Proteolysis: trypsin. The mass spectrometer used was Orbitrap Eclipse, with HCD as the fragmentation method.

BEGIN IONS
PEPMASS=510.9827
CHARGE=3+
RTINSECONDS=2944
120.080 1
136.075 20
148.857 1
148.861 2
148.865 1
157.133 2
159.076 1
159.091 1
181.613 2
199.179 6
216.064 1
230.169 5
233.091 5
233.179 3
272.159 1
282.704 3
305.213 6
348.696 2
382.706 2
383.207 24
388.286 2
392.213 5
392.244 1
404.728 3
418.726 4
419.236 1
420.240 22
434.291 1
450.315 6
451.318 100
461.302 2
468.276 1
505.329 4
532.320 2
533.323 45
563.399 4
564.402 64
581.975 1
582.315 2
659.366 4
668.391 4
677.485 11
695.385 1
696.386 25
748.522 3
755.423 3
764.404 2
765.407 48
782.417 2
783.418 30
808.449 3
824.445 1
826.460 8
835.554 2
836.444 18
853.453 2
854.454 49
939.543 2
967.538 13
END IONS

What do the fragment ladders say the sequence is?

In neutral form, the 3+ precursor at m/z 510.9827 has a mass of 1529.926 Da.

y ladder, read from the C-terminal end, beginning with water plus a proton (19.018):
y1 451.318: +432.300 = K(+304.21)
y2 564.402: +113.084 = L/I
y3 677.485: +113.083 = L/I
y4 748.522: +71.037 = A
y5 835.554: +87.032 = S
Taking the last y ion from MH+ leaves 695.38 = an unresolved gap

Reading from the N-terminal end, the b series starts at a proton (1.007):
b1 420.240: +419.233 = D with the terminal +304.21
b2 533.323: +113.083 = L/I
b3 696.386: +163.063 = Y
b4 783.418: +87.032 = S
b5 854.454: +71.036 = A
b6 967.538: +113.084 = L/I
From the final b ion to the full peptide (MH+, water subtracted): 545.38 = tentatively K(+304.21) + L/I, order unknown

Matched peptide: [TMTpro]-DLYSALIK[TMTpro]. Calculated mass: 1529.931 Da. Caveat: nothing in these steps tells L from I.

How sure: confident, 99%
Assignments:
451.318 → y(1)+
564.402 → y(2)+
854.454 → b(5)+
765.407 → b(4)-H2O+
533.323 → b(2)+
783.418 → b(4)+
696.386 → b(3)+
420.240 → b(1)+
136.075 → imm Y
836.444 → b(5)-H2O+
967.538 → b(6)+
677.485 → y(3)+
826.460 → a(5)+
305.213 → intact tag
668.391 → a(3)+
505.329 → a(2)+
755.423 → a(4)+
748.522 → y(4)+
282.704 → y(2)++
939.543 → a(6)+
835.554 → y(5)+
434.291 → y(1)-NH3+
159.076 → int(SA)
272.159 → int(SAL)
392.244 → a(1)+